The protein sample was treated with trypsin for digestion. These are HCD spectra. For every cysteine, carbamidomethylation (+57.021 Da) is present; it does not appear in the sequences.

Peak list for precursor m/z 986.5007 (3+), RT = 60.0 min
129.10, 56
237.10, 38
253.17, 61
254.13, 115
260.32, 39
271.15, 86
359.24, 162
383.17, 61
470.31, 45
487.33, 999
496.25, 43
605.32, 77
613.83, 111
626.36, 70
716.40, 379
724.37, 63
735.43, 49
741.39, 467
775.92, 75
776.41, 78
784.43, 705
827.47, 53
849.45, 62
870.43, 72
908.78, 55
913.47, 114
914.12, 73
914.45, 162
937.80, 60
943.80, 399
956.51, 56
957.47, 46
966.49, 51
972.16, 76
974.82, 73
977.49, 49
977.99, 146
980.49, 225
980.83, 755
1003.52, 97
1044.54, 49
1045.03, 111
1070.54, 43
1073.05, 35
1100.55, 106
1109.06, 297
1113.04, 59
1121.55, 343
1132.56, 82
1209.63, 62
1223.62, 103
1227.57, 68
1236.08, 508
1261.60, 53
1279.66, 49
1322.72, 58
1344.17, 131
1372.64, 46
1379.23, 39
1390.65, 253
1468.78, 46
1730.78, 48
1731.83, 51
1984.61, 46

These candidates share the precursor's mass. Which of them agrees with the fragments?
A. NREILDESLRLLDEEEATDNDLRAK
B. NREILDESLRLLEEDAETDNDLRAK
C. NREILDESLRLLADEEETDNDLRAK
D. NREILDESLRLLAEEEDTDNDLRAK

It is A, NREILDESLRLLDEEEATDNDLRAK. Number of matched b and y ions: 22 for A, 18 for B, 16 for C and 16 for D.

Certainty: 99%
Fragment ions: 129.10 y1-H2O, 254.13 b2-NH3, 271.15 b2, 383.17 b3-NH3, 470.31 y4-NH3, 487.33 y4, 496.25 b4-NH3, 605.32 b10-NH3++, 613.83 b10++, 626.36 b5, 716.40 y6, 724.37 b6-NH3, 741.39 b6, 775.92 b13-NH3++, 784.43 b13++, 870.43 b7, 913.47 b15++, 957.47 b8, 977.99 b16++, 980.49 precursor-H2O+++, 980.83 precursor-NH3+++, 1003.52 y9, 1044.54 y18++, 1100.55 y19-NH3++, 1109.06 y19++, 1113.04 b19-NH3++, 1121.55 b19++, 1132.56 y10, 1209.63 b10-NH3, 1227.57 b21-NH3++, 1236.08 b21++, 1261.60 y11, 1279.66 y22++, 1322.72 b11-NH3, 1344.17 y23++, 1372.64 y12-H2O, 1390.65 y12, 1731.83 y15